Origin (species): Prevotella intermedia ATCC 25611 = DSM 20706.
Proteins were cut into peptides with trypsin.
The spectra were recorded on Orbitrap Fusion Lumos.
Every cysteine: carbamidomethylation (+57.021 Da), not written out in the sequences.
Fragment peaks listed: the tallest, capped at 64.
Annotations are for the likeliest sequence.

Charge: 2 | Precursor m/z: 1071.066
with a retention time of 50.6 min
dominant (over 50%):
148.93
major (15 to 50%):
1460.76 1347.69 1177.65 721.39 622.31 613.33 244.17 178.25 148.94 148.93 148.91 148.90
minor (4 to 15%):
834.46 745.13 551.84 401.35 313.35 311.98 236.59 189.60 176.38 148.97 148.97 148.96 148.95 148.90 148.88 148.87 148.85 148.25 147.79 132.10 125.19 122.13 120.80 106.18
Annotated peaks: {"y2": 244.17, "y5": 622.31, "y6": 721.39, "y7": 834.46, "y13": 1347.69, "y14": 1460.76}
Peptide: AFSYLVLGNGGEVIVNTYPK
Match probability: 90%
Elemental formula: C100H153N23O29; Calculated monoisotopic mass: 2140.1205 Da; Matched intensity: 21%; Backbone bonds with an ion: 6 of 19; Precursor neutral mass: 2140.117 Da; Stretches of unproven order: A1-V6, G8-V13, N16-Y18, P19-K20